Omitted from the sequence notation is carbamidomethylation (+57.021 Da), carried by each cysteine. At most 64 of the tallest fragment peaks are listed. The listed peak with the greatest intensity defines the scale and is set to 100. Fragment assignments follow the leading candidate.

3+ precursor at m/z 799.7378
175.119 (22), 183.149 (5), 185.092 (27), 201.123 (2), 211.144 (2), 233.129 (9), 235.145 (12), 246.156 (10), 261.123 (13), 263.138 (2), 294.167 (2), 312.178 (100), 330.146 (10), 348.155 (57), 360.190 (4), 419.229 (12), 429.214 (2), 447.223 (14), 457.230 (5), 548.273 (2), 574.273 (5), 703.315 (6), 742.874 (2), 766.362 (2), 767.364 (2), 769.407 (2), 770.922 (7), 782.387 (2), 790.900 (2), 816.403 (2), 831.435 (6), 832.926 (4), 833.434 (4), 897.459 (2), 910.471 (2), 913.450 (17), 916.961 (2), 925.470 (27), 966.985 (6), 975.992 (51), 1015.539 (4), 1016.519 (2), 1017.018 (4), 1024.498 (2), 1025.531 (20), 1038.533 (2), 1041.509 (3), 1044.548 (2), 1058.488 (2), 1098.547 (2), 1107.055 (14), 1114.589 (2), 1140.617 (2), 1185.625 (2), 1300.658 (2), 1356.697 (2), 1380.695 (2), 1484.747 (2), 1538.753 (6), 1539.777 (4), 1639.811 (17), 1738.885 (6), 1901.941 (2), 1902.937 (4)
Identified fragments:
175.12,y1
312.18,y2
574.27,y4
703.32,y5
816.40,y6
913.45,y7
457.23,y7++
1041.51,y8
1380.70,y11
832.93,y13++
925.47,y15++
975.99,y16++
1025.53,y17++
1107.06,y18++
185.09,b2
348.16,b3
447.22,b4
548.27,b5
1356.70,b12
1484.75,b13
742.87,b13++
294.17,y2-H2O
916.96,y15-NH3++
966.99,y16-H2O++
1016.52,y17-H2O++
1017.02,y17-NH3++
1098.55,y18-NH3++
330.15,b3-H2O
429.21,b4-H2O
419.23,a4
183.15,internal PI-CO
201.12,internal VT
211.14,internal PI
233.13,internal PY-CO
235.15,internal YV-CO
261.12,internal PY
263.14,internal YV
360.19,internal PYV
833.43,y13++ 13C
Leading candidate: SPYVTGQQRPIEQPIEFDHR
Est. probability: 0.99
Bond coverage: 13 of 19 | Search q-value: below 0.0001 | Species: Myxococcus xanthus

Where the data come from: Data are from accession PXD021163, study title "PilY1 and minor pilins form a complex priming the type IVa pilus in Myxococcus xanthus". Taxonomy: Myxococcus xanthus DK 1622. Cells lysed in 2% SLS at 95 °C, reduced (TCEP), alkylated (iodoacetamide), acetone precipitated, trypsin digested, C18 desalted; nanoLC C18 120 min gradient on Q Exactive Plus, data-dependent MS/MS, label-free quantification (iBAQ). Recorded for this sample: strain: DK1622 derivative. Proteins were subjected to digestion with trypsin.